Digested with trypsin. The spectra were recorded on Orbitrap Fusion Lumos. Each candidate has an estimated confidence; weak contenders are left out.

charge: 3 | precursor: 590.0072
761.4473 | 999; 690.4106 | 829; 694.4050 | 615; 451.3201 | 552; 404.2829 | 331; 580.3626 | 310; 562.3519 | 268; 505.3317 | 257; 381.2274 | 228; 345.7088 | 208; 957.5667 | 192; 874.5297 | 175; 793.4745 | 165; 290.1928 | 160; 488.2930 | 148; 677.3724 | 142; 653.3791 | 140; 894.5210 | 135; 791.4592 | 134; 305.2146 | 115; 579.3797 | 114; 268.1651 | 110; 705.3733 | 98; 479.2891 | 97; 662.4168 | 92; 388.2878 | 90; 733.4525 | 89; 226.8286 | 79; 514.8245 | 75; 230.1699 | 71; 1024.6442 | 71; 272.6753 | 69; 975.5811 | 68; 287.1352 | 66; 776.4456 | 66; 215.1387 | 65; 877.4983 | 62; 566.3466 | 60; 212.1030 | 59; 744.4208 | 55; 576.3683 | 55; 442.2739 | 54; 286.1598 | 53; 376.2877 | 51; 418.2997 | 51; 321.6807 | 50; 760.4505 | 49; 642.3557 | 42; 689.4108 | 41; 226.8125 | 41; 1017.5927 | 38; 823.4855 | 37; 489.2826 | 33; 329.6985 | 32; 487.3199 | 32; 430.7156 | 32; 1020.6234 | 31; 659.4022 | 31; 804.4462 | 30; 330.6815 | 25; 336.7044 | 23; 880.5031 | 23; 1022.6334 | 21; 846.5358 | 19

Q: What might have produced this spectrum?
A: [+304.2071]-ISATNPGGLSDK[+304.2071] [98%]

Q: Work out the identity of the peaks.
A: y1+ at 451.32, b2+ at 505.33, y3+ at 653.38, b5+ at 791.46, tag ion at 305.21, y2+ at 566.35, b3+ at 576.37, b1+ at 418.30, y5+ at 823.49, y7++ at 489.28, b2-H2O+ at 487.32, b4-H2O+ at 659.40, y6+ at 880.50
Probable co-eluting peptide: [+304.2071]-VTGQALTVNEK[+304.2071] (3+, m/z 590.02): b3+ at 562.35, y2+ at 580.36, b4+ at 690.41, y3+ at 694.41, b5+ at 761.45, y4+ at 793.47, b6+ at 874.53, y5+ at 894.52, b7+ at 975.58